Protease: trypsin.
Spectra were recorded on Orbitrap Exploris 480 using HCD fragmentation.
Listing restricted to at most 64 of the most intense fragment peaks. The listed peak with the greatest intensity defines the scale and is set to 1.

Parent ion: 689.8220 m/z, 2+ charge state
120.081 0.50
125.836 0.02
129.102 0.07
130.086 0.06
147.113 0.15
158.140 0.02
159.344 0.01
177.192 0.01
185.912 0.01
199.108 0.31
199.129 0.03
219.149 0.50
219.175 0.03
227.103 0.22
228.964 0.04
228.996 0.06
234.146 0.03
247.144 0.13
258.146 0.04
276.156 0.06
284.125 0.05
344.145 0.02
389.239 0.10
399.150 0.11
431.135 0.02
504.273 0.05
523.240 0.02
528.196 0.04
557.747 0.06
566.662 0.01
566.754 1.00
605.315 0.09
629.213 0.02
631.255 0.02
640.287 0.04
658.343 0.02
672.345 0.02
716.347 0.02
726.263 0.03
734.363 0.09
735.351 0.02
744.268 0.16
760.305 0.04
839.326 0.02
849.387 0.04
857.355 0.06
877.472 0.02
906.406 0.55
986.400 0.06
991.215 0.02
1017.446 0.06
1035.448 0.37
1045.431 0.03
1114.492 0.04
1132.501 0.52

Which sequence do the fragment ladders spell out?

The precursor has m/z 689.8220 and charge 2+, which gives a neutral mass of 1377.629 Da.

y ladder (C-terminus first), start = water + proton (19.018):
y1 147.113: +128.095 = K
y2 276.156: +129.043 = E
y3 389.239: +113.083 = L/I
y5 605.315: +216.076 = a mass that would fit D + T, or E + S
y6 734.363: +129.048 = E
y7 849.387: +115.024 = D
y8 906.406: +57.019 = G
y9 1035.448: +129.042 = E
y10 1132.501: +97.053 = P
How far from the last y ion to MH+? 246.14 = a mass that would fit F + V

These singly charged ions give only part of the sequence: (246.14 Da)PEGDE(216.076 Da)LEK. I and L are not distinguished.

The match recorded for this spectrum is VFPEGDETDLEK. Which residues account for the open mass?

246.14: VF, 246.137 by calculation
216.076: TD, 216.075 by calculation
The peptide's calculated mass is 1377.630 Da.

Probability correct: 0.99
Interpreted peaks: y1 at 147.11 | y2 at 276.16 | y3 at 389.24 | y5 at 605.32 | y6 at 734.36 | y7 at 849.39 | y8 at 906.41 | y9 at 1035.45 | y10 at 1132.50 | y10^2+ at 566.75 | y11^2+ at 640.29 | b2 at 247.14 | y1-H2O at 129.10 | y1-NH3 at 130.09 | y2-H2O at 258.15 | y6-H2O at 716.35 | y9-H2O at 1017.45 | y10-H2O at 1114.49 | y10-H2O^2+ at 557.75 | a2 at 219.15 | int. PE-CO at 199.11 | int. PE at 227.10 | int. PEG at 284.13 | int. PEGD at 399.15 | int. PEGDE at 528.20 | imm. F at 120.08